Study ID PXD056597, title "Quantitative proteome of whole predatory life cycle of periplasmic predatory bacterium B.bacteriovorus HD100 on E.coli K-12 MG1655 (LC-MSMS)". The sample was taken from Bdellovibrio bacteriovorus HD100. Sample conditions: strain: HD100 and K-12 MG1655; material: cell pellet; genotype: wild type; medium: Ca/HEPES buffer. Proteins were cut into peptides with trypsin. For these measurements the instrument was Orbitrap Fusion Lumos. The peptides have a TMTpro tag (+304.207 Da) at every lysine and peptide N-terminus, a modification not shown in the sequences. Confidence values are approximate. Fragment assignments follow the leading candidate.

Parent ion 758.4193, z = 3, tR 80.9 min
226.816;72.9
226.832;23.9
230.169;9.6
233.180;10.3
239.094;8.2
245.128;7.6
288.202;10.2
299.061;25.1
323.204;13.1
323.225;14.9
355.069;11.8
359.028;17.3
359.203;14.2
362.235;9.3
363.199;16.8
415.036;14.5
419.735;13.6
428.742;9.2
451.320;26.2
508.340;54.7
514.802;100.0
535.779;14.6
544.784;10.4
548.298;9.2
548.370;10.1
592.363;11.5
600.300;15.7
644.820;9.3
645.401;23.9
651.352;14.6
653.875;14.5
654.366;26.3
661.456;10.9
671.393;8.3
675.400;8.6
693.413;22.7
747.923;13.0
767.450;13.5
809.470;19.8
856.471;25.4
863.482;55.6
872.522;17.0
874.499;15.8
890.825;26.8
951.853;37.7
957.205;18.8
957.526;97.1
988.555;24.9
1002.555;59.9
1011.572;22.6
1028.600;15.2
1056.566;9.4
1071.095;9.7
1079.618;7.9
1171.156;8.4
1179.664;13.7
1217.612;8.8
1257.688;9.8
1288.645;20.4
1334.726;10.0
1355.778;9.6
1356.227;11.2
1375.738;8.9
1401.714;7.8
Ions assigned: 451.320: y1 +K, 508.340: y2 +G, 645.401: y3 +H, 323.204: y3++, 872.522: y5 +LN, 592.363: b3 +TSV, 693.413: b4 +T, 856.471: b5 +Y, 1217.612: b8 +MTE, 1288.645: b9 +A, 1401.714: b10 +I, 675.400: b4-H2O
Potential peptides: {"TSVTYMTEAILNHGK": "99%"}
PTMs: only the fixed ones
Calculated mass: 2272.2382 Da
Precursor error: -1.0 ppm
Explained intensity: 19%
Bonds covered: 9 of 14
Neutral mass: 2272.236 Da
Stretches of unproven order: T1-V3, M6-E8, L11-N12
Likely co-fragmented peptide: GPNTSLYIRPTLIGSEPFLGVRPSR/4 at m/z 758.68, with 359.203: y3, 671.393: y6, 874.499: b6, 1028.600: y9